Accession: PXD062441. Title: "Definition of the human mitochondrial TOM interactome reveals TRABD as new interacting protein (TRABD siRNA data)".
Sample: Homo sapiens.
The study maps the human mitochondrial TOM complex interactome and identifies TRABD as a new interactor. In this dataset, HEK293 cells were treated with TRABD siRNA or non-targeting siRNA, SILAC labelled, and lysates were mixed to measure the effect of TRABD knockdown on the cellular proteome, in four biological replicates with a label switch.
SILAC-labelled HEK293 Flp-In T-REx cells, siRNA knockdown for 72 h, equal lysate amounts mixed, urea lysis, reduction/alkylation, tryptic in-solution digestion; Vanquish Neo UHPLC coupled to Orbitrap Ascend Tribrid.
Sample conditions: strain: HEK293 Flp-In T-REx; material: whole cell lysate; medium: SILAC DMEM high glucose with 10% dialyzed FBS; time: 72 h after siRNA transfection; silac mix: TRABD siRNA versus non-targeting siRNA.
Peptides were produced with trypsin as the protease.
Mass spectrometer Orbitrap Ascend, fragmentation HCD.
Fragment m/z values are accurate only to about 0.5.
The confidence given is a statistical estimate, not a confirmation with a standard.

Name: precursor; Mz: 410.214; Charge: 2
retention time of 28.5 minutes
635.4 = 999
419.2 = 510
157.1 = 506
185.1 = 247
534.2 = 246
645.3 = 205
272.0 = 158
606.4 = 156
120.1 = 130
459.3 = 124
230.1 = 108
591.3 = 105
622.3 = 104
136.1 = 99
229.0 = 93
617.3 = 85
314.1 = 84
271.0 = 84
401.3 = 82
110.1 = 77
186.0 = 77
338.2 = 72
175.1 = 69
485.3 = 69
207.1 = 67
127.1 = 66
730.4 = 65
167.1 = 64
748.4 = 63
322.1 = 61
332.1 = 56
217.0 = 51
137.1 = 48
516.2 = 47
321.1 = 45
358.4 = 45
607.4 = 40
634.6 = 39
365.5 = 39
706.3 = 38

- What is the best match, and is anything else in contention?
  1. ALTDSFR[Label:13C(6)15N(4)]: 99%

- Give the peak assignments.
  F immonium at 120.1; a2 at 157.1; y1 or b2 at 185.1; y2-H2O at 314.1; y2 at 332.1; y3 at 419.2; y4-H2O at 516.2; y4 at 534.2; b6-H2O or y5-H2O at 617.3; y5 at 635.4; y6-H2O at 730.4; y6 at 748.4

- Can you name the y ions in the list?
  y2, y3, y4, y5 and y6.

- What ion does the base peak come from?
  The peak at m/z 635.4 is the ion y5, which here means the last 5 residues (TDSFR), charge 1+.

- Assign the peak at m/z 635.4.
  You are looking at y5 at m/z 635.4, which corresponds to the last 5 residues (TDSFR), charge 1+.

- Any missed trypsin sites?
  No site was missed.